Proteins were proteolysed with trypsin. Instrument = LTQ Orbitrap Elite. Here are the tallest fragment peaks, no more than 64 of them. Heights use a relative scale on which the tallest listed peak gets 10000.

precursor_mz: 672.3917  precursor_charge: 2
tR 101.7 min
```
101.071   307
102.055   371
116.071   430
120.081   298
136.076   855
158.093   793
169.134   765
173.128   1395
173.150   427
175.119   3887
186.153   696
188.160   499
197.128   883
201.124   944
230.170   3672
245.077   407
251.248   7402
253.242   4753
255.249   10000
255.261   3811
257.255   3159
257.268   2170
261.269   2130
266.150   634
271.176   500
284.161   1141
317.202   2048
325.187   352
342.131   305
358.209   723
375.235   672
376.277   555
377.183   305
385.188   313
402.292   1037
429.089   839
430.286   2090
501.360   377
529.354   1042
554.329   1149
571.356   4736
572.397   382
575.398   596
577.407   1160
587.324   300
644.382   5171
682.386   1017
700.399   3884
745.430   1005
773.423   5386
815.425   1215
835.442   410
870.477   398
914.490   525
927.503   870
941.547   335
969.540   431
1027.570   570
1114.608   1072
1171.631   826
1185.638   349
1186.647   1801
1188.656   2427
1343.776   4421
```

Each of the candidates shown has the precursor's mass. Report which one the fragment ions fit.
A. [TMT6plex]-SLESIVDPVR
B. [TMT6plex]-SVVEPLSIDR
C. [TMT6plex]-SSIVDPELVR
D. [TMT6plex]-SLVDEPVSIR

It's D: [TMT6plex]-SLVDEPVSIR. Counting the matched b and y ions gives 5 for A, 6 for B, 3 for C and 14 for D.

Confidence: 99%
Fragment assignments:
y1	175.119
y3	375.235
y5	571.356
y6	700.399
y7	815.425
y8	914.490
y9	1027.570
b1	317.202
b2	430.286
b3	529.354
b4	644.382
b5	773.423
b6	870.477
b7	969.540
y1-NH3	158.093
y2-NH3	271.176
y3-NH3	358.209
y5-NH3	554.329
y6-H2O	682.386
a2	402.292
a3	501.360
a5	745.430
a7	941.547
parent	1343.776
int. PVS-H2O	266.150
int. PVS	284.161
int. DEP	342.131
imm E	102.055
whole tag	230.170